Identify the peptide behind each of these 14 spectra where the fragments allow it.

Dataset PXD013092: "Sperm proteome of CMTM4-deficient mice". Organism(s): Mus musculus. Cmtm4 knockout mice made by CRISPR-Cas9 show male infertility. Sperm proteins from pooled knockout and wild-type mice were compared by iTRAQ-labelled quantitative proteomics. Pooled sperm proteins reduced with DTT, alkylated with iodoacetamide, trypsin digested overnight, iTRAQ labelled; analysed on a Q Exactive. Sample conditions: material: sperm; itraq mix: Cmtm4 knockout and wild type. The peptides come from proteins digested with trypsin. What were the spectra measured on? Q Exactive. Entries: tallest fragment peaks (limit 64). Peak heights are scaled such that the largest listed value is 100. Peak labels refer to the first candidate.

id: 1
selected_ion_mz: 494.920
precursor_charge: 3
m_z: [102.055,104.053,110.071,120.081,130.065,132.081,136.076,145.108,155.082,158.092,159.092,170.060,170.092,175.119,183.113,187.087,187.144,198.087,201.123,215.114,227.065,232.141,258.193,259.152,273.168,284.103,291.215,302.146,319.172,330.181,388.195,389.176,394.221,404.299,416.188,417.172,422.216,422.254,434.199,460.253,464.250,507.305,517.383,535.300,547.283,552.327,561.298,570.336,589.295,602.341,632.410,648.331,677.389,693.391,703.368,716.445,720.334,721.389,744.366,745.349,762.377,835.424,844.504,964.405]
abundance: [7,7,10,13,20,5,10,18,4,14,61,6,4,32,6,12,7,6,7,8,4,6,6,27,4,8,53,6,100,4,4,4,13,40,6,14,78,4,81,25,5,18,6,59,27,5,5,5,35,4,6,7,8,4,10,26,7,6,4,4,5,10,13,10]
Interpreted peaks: y1 175.119, y2 232.141, y3 319.172, y4 434.199, y5 547.283, y6 648.331, y7 762.377, b1 259.152, b2 422.216, b3 535.300, b5 835.424, y1-NH3 158.092, y2-NH3 215.114, y3-NH3 302.146, y4-H2O 416.188, y4-NH3 417.172, y7-H2O 744.366, y7-NH3 745.349, b4-H2O 703.368, a2 394.221, a3 507.305, Y immonium 136.076, W immonium 159.092, whole tag 145.108
Candidates, best first:
1. (itraq4)-NYIWNTLN(deam)SGR	confident
Formula: C63[13C]3H99N18[15N]O20
Calculated monoisotopic mass: 1481.7385 Da
Bonds covered: 10 of 10
Source protein: Citrate synthase (Csl, Q80X68)
Observed mass: 1481.738 Da

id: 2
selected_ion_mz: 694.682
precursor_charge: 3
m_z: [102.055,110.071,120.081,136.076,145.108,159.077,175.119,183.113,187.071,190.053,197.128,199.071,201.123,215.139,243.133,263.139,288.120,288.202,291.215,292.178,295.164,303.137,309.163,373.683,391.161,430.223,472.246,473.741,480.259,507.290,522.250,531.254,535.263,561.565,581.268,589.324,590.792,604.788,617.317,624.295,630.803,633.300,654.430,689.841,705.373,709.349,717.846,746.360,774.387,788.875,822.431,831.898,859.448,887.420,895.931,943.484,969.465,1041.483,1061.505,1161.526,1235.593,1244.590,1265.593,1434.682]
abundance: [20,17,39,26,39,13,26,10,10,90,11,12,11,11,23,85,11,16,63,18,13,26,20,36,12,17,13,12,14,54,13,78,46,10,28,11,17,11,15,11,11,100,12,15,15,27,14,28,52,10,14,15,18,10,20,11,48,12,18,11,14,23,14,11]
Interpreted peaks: y1 291.215, y3 507.290, y5 709.349, y6 822.431, y9 1235.593, y12 1434.682, y12(2+) 717.846, y13(2+) 774.387, y14(2+) 831.898, y15(2+) 895.931, b1 292.178, b3 535.263, b5 705.373, b9 1161.526, y15-NH3(2+) 887.420, E immonium 102.055, F immonium 120.081, Y immonium 136.076, whole tag 145.108
Candidates, best first:
1. (itraq4)-FQDLGAAYEVLSDSEK(itraq4) plus a sodium ion in place of a proton (+21.982 Da), site not determined	fairly confident
Source protein: DnaJ homolog subfamily B member 11 (Dnajb11, Q99KV1)
Observed mass: 2081.024 Da

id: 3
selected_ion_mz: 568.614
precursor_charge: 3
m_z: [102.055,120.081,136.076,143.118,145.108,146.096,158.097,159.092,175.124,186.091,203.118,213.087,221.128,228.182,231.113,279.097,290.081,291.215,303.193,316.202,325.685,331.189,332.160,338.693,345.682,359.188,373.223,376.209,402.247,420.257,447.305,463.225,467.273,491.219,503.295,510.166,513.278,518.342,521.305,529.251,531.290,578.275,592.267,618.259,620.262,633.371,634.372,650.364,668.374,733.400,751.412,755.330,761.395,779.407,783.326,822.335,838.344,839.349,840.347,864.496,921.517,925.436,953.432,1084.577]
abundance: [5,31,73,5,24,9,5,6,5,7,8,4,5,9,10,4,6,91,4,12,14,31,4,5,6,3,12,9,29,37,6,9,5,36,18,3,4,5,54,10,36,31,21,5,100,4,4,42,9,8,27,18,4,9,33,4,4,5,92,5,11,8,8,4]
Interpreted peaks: no assignments
Candidates, best first: unidentified
Observed mass: 1702.820 Da

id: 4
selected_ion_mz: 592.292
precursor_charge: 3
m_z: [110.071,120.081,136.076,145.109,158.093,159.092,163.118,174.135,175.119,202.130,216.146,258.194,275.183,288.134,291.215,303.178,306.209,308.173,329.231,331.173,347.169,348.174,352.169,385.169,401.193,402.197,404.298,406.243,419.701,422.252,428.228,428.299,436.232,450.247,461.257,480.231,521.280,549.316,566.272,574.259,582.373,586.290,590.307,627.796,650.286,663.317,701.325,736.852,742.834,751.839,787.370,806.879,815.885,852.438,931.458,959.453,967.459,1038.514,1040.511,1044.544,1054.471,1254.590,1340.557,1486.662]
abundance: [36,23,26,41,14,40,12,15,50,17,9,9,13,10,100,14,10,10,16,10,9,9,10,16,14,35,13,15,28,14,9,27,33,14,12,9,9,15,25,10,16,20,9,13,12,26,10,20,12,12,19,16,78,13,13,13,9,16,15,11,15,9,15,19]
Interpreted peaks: y1 291.215, y2 406.243, y3 566.272, y4(2+) 352.169, y7 1054.471, y9 1254.590, y9(2+) 627.796, y10(2+) 663.317, y11(2+) 736.852, y12(2+) 787.370, b1 202.130, b2 303.178, b3 450.247, b4 521.280, b8 959.453, b12(2+) 742.834, b5-H2O 590.307, a1 174.135, a2 275.183, a3 422.252, a8 931.458, precursor-H2O(3+) 586.290, H immonium 110.071, F immonium 120.081, whole tag 145.109
Candidates, best first:
1. (itraq4)-GTFASLSELHC(cam)DK(itraq4), carrying a sodium ion in place of a proton (+21.982 Da) at an undetermined site	fairly confident
Observed mass: 1773.854 Da

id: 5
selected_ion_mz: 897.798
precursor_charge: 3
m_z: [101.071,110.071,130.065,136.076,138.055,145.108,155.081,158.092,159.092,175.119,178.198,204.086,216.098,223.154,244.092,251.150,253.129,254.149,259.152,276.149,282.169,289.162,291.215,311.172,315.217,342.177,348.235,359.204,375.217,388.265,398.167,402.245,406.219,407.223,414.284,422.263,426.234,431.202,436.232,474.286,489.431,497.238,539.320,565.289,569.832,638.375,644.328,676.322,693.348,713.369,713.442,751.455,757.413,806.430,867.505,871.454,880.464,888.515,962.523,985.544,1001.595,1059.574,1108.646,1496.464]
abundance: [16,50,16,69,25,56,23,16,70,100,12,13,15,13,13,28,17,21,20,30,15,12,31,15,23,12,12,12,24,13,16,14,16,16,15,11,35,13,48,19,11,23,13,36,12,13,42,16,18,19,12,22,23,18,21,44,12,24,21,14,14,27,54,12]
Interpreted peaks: y1 175.119, y3 289.162, y4 402.245, y6 638.375, y7 751.455, y8 888.515, y9 1001.595, y10(2+) 569.832, b1 276.149, b2 375.217, b3 474.286, y1-NH3 158.092, internal GAD 244.092, Q immonium 101.071, H immonium 110.071, Y immonium 136.076, whole tag 145.108
Candidates, best first:
1. (itraq4)-MVVNEGADGGQSVYHIHLHVLGGR via the M+2 peak	fairly confident
Formula: C114[13C]3H185N36[15N]O34S
Calculated monoisotopic mass: 2688.3676 Da
Bonds covered: 11 of 23
Source protein: Adenosine 5'-monophosphoramidase HINT1 (Hint1, P70349)
Observed mass: 2690.372 Da (M+2 peak)

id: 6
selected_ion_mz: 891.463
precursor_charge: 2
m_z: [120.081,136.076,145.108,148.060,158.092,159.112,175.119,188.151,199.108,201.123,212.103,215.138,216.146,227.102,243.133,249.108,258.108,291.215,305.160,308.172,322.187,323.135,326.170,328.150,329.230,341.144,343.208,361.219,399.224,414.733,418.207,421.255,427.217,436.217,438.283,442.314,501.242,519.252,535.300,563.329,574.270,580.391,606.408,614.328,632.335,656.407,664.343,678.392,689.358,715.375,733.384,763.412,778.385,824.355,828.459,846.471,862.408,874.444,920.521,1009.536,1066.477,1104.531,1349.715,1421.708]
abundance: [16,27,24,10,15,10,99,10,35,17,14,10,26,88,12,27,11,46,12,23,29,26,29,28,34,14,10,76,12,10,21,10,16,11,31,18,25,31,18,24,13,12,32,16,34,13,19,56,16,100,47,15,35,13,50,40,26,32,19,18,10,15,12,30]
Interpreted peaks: y1 175.119, y3 361.219, y8 862.408, y10 1104.531, b1 216.146, b2 329.230, b3 442.314, b5 678.392, b7 920.521, b12 1421.708, y1-NH3 158.092, y3-H2O 343.208, a1 188.151, whole tag 145.108
Candidates, best first:
1. (itraq4)-AILVDLEPGTMDSVR and a sodium ion in place of a proton (+21.982 Da), position not fixed by the fragments	fairly confident
Observed mass: 1780.911 Da

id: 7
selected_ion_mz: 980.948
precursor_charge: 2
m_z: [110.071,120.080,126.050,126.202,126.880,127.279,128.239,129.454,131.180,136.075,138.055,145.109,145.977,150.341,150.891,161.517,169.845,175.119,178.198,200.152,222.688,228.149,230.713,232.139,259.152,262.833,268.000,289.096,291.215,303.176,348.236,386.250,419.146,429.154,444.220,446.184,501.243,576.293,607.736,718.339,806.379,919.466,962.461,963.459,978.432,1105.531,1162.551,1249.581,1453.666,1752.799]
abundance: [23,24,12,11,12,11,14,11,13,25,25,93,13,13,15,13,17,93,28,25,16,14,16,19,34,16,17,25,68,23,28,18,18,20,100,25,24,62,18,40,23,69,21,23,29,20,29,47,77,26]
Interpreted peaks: y1 175.119, y2 303.176, y4 576.293, y6 806.379, y7 919.466, y9 1105.531, y10 1162.551, y11 1249.581, y13 1453.666, y3-NH3 446.184, y13-H2O(2+) 718.339, b3-CH4SO 444.220, b4-CH4SO 501.243, b9-CH4SO 978.432, F immonium 120.080, whole tag 145.109
Candidates, best first:
1. (itraq4)-M(ox)TN(deam)GFSGADLTEIC(cam)QR	fairly confident
Formula: C77[13C]3H129N22[15N]O30S2
Calculated monoisotopic mass: 1959.8788 Da
Bonds covered: 9 of 15
Source protein: Transitional endoplasmic reticulum ATPase (Vcp, Q01853)
Observed mass: 1959.881 Da

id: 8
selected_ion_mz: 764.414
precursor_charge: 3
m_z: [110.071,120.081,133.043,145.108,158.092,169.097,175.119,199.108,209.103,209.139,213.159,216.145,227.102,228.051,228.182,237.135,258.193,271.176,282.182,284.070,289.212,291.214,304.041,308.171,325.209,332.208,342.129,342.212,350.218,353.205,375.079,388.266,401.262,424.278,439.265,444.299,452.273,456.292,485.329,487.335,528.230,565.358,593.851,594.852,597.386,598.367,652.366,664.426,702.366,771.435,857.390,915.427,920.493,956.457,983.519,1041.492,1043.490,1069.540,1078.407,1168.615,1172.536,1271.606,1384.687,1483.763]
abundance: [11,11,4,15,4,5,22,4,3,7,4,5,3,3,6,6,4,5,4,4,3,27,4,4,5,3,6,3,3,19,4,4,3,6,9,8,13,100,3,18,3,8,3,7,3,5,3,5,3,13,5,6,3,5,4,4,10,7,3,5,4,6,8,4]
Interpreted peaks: y1 175.119, y4 456.292, y7 771.435, y9 983.519, y17(2+) 920.493, b1 216.145, b2 353.205, b3 452.273, b4 565.358, b5 664.426, y1-NH3 158.092, y2-NH3 271.176, y3-NH3 342.212, y4-NH3 439.265, a2 325.209, a3 424.278, internal PA 169.097, internal HV-CO 209.139, internal VI 213.159, internal HV 237.135, internal PAL 282.182, internal HVI 350.218, internal PN(deam)SID 528.230, H immonium 110.071, whole tag 145.108
Candidates, best first:
1. (itraq4)-AHVIVMAATNRPN(deam)SIDPALR	fairly confident
Formula: C96[13C]3H167N30[15N]O29S
Calculated monoisotopic mass: 2290.2338 Da
Bonds covered: 9 of 19
Source protein: Transitional endoplasmic reticulum ATPase (Vcp, Q01853)
Observed mass: 2290.220 Da

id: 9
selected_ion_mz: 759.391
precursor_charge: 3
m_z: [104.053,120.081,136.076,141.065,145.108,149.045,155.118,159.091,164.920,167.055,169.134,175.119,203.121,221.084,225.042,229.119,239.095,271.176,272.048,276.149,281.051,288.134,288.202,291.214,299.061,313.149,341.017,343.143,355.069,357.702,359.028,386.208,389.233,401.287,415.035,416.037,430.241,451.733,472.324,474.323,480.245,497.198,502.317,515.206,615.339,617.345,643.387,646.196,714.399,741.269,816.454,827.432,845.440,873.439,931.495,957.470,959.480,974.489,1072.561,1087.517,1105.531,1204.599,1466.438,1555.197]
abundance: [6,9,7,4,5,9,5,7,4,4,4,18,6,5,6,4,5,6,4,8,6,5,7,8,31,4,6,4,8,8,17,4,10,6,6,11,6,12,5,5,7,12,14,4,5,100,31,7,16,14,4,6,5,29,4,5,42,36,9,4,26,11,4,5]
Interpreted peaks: y1 175.119, y2 288.202, y3 401.287, y4 472.324, y6 643.387, y8 873.439, y9 974.489, y10 1105.531, y11 1204.599, b1 276.149, b2 389.233, b3 502.317, b4 617.345, b5 714.399, b6 845.440, b8 959.480, b9 1072.561, y2-NH3 271.176, y9-NH3 957.470, y10-H2O 1087.517, b6-H2O 827.432, a3 474.323, internal LD 229.119, internal PMGG 343.143, M immonium 104.053, whole tag 145.108
Candidates, best first:
1. (itraq4)-MLLDPMGGIVMTN(deam)DGNAILR	fairly confident
Formula: C94[13C]3H166N25[15N]O30S3
Calculated monoisotopic mass: 2275.1496 Da
Bonds covered: 16 of 19
Source protein: T-complex protein 1 subunit gamma (Cct3, P80318)
Observed mass: 2275.151 Da

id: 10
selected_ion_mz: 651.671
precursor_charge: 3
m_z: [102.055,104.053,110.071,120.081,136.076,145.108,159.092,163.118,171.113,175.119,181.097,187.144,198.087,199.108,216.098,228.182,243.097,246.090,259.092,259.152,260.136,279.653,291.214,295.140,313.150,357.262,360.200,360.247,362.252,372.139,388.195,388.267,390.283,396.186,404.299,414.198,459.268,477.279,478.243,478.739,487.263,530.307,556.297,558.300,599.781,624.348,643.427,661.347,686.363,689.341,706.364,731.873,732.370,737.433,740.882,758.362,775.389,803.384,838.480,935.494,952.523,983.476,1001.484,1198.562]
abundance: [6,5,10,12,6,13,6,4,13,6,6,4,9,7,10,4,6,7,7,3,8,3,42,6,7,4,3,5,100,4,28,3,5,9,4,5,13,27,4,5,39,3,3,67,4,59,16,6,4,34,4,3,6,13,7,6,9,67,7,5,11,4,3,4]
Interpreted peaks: y1 291.214, y2 362.252, y3 477.279, y4 624.348, y5 737.433, y6 838.480, y7 952.523, b1 260.136, b2 388.195, b3 487.263, b4 558.300, b5 689.341, b6 803.384, b8 1001.484, y7-NH3 935.494, b8-H2O 983.476, b10-H2O 1198.562, a2 360.200, a3 459.268, a4 530.307, a5 661.347, a6 775.389, internal VA 171.113, internal PT-H2O 181.097, internal TN-H2O 198.087, internal PT 199.108, internal TN 216.098, internal MN 246.090, internal NPT-H2O 295.140, internal NPT 313.150, internal PTNT 414.198, M immonium 104.053, F immonium 120.081, whole tag 145.108
Candidates, best first:
1. (itraq4)-N(deam)QVAMNPTNTIFDAK(itraq4)	fairly confident
Formula: C79[13C]6H137N21[15N]2O27S
Calculated monoisotopic mass: 1951.9917 Da
Bonds covered: 13 of 14
Observed mass: 1951.991 Da

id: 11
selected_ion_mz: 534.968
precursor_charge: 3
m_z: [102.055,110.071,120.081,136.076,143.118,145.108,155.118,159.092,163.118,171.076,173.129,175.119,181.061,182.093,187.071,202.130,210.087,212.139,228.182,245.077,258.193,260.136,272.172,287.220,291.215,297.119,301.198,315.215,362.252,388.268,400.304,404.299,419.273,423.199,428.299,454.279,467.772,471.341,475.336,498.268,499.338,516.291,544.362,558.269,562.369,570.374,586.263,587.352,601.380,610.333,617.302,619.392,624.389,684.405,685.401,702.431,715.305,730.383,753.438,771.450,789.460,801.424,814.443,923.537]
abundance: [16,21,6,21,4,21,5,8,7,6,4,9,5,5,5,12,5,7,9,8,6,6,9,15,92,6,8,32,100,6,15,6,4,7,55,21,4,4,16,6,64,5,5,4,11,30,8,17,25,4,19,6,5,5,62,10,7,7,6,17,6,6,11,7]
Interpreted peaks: no assignments
Candidates, best first: not identified
Observed mass: 1601.882 Da

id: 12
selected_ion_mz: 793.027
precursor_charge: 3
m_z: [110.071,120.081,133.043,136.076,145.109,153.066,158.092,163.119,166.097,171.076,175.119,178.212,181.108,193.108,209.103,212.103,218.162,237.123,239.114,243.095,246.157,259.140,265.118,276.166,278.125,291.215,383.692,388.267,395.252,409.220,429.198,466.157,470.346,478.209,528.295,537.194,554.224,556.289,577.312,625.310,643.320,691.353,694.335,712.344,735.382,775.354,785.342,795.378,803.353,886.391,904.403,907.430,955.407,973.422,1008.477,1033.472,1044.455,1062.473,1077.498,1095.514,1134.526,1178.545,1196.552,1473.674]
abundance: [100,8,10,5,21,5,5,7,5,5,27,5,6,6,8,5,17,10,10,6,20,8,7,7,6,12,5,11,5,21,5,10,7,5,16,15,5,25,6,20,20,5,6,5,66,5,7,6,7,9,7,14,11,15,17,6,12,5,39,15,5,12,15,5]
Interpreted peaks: no assignments
Candidates, best first: no peptide assigned
Observed mass: 2376.059 Da

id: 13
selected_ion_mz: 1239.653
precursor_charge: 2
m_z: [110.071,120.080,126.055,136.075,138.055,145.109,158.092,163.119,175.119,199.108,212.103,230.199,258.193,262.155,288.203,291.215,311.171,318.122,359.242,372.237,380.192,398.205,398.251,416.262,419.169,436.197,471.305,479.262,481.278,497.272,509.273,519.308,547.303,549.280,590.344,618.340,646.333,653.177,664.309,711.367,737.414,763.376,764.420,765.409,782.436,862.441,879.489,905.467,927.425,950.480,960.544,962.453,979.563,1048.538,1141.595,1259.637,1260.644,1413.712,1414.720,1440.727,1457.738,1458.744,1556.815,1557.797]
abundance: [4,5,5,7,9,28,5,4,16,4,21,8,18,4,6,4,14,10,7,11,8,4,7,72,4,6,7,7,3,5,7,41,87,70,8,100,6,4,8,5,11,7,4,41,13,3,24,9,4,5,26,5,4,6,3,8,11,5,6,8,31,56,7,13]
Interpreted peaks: y1 175.119, y3 436.197, y4 549.280, y5 664.309, y6 763.376, y7 862.441, y9 1048.538, y11 1259.637, y13 1457.738, y14 1556.815, b1 258.193, b2 359.242, b3 416.262, b4 547.303, b5 618.340, b6 765.409, y1-NH3 158.092, y2-NH3 318.122, y3-NH3 419.169, y13-NH3 1440.727, b3-H2O 398.251, b7-NH3 905.467, a1 230.199, a4 519.308, a5 590.344, a6 737.414, internal PT 199.108, internal PN 212.103, internal PNV 311.171, internal PNVS 398.205, internal PNVSV 497.272, internal PTPNV 509.273, F immonium 120.080, whole tag 145.109, y11 iso1 1260.644
Candidates, best first:
1. (itraq4)-LTGMAFR(cit)VPTPNVSVVDLTC(cam)R	fairly confident
Formula: C105[13C]3H180N29[15N]O32S2
Calculated monoisotopic mass: 2477.2892 Da
Bonds covered: 16 of 20
Observed mass: 2477.291 Da

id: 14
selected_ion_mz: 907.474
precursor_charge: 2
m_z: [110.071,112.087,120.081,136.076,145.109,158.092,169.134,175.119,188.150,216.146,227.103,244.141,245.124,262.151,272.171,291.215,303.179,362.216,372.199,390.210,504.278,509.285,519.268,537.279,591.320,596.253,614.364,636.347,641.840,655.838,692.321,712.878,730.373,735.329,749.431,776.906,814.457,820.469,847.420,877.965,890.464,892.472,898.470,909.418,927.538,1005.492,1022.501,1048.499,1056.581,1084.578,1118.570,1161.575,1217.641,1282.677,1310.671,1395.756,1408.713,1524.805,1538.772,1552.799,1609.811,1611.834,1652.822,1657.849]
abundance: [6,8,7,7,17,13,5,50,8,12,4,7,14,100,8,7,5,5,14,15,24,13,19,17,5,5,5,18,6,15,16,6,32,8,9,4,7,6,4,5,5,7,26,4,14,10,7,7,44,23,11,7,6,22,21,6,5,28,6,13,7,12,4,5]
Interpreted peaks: y1 175.119, y2 262.151, y4 504.278, y6 730.373, y12(2+) 712.878, b1 216.146, b2 303.179, b3 390.210, b4 537.279, b5 636.347, b6 749.431, b7 820.469, b9 1084.578, b11 1310.671, b13 1552.799, y1-NH3 158.092, y2-H2O 244.141, y2-NH3 245.124, y9-NH3 1048.499, y10-NH3 1161.575, b3-H2O 372.199, b4-H2O 519.268, a1 188.150, a3 362.216, a4 509.285, a9 1056.581, a11 1282.677, a13 1524.805, precursor-H2O(2+) 898.470, internal PE 227.103, R-NH3 immonium 112.087, F immonium 120.081, whole tag 145.109
Candidates, best first:
1. (itraq4)-ASSFVLALEPELESR, carrying a sodium ion in place of a proton (+21.982 Da) at an undetermined site	fairly confident
Source protein: Dolichyl-diphosphooligosaccharide--protein glycosyltransferase subunit 1 (Rpn1, Q91YQ5)
Observed mass: 1812.933 Da